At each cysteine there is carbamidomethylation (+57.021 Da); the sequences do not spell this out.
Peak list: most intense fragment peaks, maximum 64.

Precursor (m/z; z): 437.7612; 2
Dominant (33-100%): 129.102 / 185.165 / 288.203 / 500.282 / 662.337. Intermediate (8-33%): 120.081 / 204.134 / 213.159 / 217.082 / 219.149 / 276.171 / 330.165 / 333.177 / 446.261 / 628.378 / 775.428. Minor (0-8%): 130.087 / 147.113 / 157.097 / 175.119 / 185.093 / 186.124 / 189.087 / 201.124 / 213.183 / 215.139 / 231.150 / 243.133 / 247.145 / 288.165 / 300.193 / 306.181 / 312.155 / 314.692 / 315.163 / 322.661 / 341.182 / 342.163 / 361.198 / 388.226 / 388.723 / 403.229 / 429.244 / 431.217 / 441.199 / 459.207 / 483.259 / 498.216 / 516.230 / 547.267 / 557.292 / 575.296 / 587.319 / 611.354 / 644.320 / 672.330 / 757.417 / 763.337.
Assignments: y1 = 175.119; y2 = 288.203; y3 = 403.229; y4 = 500.282; y5 = 628.378; y5++ = 314.692; y6++ = 388.226; b2 = 247.145; b5 = 587.319; y4-NH3 = 483.259; y5-NH3 = 611.354; y5-NH3++ = 306.181; a2 = 219.149; parent-NH3++ = 429.244; int(KPD) = 341.182; immonium F = 120.081
Peptide: VFKPDIR (99%)
PTMs: none | Chemical formula: C41H67N11O10 | Theoretical neutral mass: 873.5072 Da | Share of listed intensity explained: 29% | Bond coverage: 6 of 6 | Protein: DNA, SC010 (AO090010000181, Q2TXE2) | Location: 197-203 | Organism: Aspergillus oryzae | Neutral mass: 873.508 Da

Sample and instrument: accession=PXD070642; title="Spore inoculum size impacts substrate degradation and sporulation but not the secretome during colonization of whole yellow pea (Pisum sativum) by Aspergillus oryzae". The study's record names Lathyrus oleraceus and Aspergillus oryzae RIB40. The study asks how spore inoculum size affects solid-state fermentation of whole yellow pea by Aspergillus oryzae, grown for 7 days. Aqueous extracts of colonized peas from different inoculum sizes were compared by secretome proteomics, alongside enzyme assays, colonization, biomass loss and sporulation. The sample: material: aqueous extract of colonized pea; time: 7 days; medium: whole yellow pea (solid-state fermentation). Proteins were cut into peptides with trypsin. Instrument | Orbitrap Exploris 480.